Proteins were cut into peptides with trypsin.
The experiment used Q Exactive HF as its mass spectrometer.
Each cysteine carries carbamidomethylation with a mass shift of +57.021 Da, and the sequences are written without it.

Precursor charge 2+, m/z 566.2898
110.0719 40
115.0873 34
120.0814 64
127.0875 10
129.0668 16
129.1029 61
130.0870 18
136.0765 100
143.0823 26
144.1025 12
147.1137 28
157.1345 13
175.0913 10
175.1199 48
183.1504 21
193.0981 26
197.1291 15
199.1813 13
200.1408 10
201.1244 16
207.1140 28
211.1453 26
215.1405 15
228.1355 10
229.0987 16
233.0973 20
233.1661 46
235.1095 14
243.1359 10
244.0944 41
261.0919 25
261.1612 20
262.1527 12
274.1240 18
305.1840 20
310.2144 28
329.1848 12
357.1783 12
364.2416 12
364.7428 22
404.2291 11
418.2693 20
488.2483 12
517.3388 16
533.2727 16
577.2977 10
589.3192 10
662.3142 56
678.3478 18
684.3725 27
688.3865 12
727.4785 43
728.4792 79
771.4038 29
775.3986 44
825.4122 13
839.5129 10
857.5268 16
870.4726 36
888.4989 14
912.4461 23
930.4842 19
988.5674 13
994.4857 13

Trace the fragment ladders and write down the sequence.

A precursor at m/z 566.2898 with charge 2+ means a neutral mass of 1130.565 Da.

In the y series, reading runs from the C-terminus and begins at water plus a proton (19.018):
y1 175.1199: +156.1021 = R
y2 262.1527: +87.0328 = S
y4 404.2291: +142.0764 = possibly A + A
y5 533.2727: +129.0436 = E
y6 662.3142: +129.0415 = E
y7 775.3986: +113.0844 = L/I
The gap from the last y ion to the whole peptide (MH+) is 356.17, which corresponds to residues not identified by this step

Series: b; read from: N-terminus; start: a proton (1.007):
b? 129.0668: +128.0595 = a gap that could be Q, or A + G
b? 244.0944: +115.0276 = D
b? 357.1783: +113.0839 = L/I

That gives <gap 128.0595>DLLEE<gap 142.0764>SR; these steps do not settle the rest. Leu and Ile weigh the same, so both are written L.

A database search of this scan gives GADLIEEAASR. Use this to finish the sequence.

Gap 128.0595 -> GA (128.059)
Gap 142.0764 -> AA (142.074)
Its calculated mass is 1130.557 Da, and the precursor gives 1130.565.

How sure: 99%
Matched peaks: 662.31 -> y6, 175.12 -> y1, 775.40 -> y7, 244.09 -> b3, 870.47 -> y8-H2O, 533.27 -> y5, 129.07 -> b2, 357.18 -> b4, 329.18 -> a4, 262.15 -> y2, 404.23 -> y4